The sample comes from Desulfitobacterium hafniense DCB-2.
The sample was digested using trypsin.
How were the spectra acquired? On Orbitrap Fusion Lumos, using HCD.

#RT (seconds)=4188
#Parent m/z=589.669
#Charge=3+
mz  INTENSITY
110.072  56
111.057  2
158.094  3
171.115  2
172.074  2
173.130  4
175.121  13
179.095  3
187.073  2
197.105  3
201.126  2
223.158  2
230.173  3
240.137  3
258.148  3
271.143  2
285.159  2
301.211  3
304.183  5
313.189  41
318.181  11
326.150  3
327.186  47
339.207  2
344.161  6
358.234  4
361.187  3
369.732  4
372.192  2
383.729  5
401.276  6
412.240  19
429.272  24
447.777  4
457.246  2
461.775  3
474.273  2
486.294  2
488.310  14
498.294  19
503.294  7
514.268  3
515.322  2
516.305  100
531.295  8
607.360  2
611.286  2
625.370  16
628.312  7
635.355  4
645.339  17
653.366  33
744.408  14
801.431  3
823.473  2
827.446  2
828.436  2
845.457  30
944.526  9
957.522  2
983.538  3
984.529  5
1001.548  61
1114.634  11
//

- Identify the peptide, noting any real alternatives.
  1. [+229.1629]-AGASHIGVTVNGLGER 99%

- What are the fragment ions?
  - immonium H, 110.072
- y1-NH3, 158.094
- int. IG, 171.115
- int. NG, 172.074
- int. VT-CO, 173.130
- y1, 175.121
- int. GE, 187.073
- int. VT, 201.126
- tag ion, 230.173
- int. GVT-H2O, 240.137
- int. GVT, 258.148
- int. VNG, 271.143
- int. NGL, 285.159
- b1, 301.211
- b5-H2O++, 318.181
- b5++, 327.186
- y3-NH3, 344.161
- b2, 358.234
- y3, 361.187
- int. TVNG, 372.192
- b6++, 383.729
- a3, 401.276
- b7++, 412.240
- b3, 429.272
- y4-NH3, 457.246
- b8++, 461.775
- y4, 474.273
- a4, 488.310
- b4-H2O, 498.294
- b9-H2O++, 503.294
- y5-NH3, 514.268
- b4, 516.305
- y5, 531.295
- a5, 625.370
- y6-NH3, 628.312
- b5-H2O, 635.355
- y6, 645.339
- b5, 653.366
- y7, 744.408
- b7, 823.473
- y8-H2O, 827.446
- y8-NH3, 828.436
- y8, 845.457
- y9, 944.526
- y10-H2O, 983.538
- y10-NH3, 984.529
- y10, 1001.548
- y11, 1114.634